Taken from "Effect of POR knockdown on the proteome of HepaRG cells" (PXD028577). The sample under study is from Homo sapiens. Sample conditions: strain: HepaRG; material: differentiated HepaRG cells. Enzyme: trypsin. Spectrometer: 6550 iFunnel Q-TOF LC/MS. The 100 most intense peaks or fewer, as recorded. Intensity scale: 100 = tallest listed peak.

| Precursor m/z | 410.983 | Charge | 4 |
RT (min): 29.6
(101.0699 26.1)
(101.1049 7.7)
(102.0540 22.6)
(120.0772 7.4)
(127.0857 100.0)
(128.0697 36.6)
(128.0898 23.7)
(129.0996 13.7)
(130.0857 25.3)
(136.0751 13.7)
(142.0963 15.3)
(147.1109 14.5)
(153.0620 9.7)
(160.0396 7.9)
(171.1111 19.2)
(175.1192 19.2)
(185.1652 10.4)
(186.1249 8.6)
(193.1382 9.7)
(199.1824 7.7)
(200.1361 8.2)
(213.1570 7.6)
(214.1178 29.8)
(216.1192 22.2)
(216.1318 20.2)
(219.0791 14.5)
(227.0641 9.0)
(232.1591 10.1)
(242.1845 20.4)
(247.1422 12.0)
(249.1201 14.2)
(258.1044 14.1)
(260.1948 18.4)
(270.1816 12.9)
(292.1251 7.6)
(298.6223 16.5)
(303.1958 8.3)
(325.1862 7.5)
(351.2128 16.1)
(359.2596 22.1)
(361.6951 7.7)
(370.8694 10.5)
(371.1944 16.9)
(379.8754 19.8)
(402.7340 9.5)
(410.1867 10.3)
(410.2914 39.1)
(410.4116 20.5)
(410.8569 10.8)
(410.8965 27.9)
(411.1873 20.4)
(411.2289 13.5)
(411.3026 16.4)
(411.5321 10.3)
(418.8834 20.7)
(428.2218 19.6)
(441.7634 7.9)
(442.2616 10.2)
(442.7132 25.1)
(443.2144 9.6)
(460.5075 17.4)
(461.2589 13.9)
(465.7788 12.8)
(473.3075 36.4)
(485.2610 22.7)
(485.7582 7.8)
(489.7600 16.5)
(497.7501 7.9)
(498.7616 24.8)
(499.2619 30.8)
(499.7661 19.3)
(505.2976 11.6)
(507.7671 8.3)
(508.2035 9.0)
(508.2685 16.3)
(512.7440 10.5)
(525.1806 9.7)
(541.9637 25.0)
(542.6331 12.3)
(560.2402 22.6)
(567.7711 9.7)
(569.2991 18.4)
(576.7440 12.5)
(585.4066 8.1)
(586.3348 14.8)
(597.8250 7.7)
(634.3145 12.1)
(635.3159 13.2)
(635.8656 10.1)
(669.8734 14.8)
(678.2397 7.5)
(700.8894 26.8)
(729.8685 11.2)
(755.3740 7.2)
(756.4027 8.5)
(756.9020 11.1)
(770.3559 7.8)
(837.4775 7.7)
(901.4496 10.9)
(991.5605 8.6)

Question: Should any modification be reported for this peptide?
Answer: Yes (carbamylation on K10).

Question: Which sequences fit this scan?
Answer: IGAEVYHNLK(+43.01)NVIK
Est. probability: 0.90

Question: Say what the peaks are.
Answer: 147.1109 (y1), 260.1948 (y2), 359.2596 (y3), 473.3075 (y4), 586.3348 (y9(2+)), 635.8656 (y10(2+)), 171.1111 (b2), 371.1944 (b4), 442.7132 (b8(2+)), 499.2619 (b9(2+)), 428.2218 (b11(3+)), 130.0857 (y1-NH3), 242.1845 (y2-H2O), 991.5605 (y8-NH3), 102.0540 (E immonium), 136.0751 (Y immonium), 443.2144 (b8(2+) M+1), 499.7661 (b9(2+) M+1)

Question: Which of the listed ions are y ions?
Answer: y1, y2, y3, y4, y9 and y10.